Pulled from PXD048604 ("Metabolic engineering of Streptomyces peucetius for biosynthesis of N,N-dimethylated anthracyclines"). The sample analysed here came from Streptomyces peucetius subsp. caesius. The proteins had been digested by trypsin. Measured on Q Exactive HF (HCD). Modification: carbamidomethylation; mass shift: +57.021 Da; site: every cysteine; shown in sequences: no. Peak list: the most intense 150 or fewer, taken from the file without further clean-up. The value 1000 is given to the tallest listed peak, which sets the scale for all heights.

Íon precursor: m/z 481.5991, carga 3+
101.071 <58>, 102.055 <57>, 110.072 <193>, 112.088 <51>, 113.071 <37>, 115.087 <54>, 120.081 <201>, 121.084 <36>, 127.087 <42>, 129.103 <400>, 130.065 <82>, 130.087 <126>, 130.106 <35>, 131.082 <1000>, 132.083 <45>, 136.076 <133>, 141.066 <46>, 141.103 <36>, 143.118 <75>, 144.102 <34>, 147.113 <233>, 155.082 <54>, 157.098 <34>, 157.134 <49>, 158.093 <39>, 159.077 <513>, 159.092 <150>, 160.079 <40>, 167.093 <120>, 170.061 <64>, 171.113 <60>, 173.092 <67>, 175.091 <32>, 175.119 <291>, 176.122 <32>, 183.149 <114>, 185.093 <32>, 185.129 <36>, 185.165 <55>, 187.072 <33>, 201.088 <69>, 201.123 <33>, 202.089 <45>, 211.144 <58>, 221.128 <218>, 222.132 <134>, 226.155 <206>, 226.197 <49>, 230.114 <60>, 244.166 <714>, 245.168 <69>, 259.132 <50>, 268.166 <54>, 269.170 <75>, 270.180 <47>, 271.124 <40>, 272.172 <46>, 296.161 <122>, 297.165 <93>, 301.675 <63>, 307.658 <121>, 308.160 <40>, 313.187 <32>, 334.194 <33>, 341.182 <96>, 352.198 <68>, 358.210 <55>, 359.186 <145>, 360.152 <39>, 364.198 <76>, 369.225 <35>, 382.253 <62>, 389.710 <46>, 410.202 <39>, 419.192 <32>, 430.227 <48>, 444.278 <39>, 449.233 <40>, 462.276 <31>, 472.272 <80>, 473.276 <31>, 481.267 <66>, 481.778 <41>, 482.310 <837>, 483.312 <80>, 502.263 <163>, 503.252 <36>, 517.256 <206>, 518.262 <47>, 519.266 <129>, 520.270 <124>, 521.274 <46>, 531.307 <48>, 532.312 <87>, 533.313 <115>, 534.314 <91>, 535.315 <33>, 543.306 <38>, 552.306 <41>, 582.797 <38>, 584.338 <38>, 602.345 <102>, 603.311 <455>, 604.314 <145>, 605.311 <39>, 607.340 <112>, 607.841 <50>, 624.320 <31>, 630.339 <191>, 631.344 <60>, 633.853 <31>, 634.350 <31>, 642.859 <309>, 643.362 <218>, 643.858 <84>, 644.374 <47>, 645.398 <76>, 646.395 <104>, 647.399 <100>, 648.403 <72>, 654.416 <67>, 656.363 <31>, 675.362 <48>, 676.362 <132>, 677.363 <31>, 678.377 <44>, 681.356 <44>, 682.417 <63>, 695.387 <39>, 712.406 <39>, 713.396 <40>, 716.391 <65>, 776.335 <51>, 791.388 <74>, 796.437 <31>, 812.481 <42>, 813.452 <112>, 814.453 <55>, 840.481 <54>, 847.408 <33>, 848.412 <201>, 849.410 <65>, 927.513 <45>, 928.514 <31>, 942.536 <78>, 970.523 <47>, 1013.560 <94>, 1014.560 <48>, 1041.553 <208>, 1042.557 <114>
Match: SAAMRIPITGSNPK
ID confidence: secure
Modified residues: none | Molecular formula: C61H107N19O19S | Monoisotopic mass: 1441.7711 Da | Explained intensity: 46% | Cleavages seen: 11 of 13 | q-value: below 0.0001 | Protein: Glutamine synthetase (glnA, A0ABY6I4A8) | Position in protein: 339-352 | Precursor neutral mass: 1441.775 Da | Stretches of unproven order: M4-R5, G10-S11
Annotated peaks: 147.113 = y1, 244.166 = y2, 358.210 = y3, 502.263 = y5, 603.311 = y6, 716.391 = y7, 813.452 = y8, 607.340 = y11++, 642.859 = y12++, 678.377 = y13++, 159.077 = b2, 230.114 = b3, 517.256 = b5, 259.132 = b5++, 630.339 = b6, 364.198 = b7++, 840.481 = b8, 129.103 = y1-H2O, 130.087 = y1-NH3, 226.155 = y2-H2O, 341.182 = y3-NH3, 633.853 = y12-H2O++, 634.350 = y12-NH3++, 141.066 = b2-H2O, 131.082 = a2, 602.345 = a6, 812.481 = a8, 183.149 = int(IP-CO), 211.144 = int(IP), 359.186 = int(AMR), 360.152 = int(TGSN), 472.272 = int(AMRI), 112.088 = imm(R-NH3), 130.106 = y1-H2O M+1, 160.079 = b2 M+1, 245.168 = y2 M+1, 473.276 = int(AMRI) M+1, 518.262 = b5 M+1, 604.314 = y6 M+1, 605.311 = y6 M+2, 607.841 = y11++ M+1, 631.344 = b6 M+1, 643.362 = y12++ M+1, 643.858 = y12++ M+2, 814.453 = y8 M+1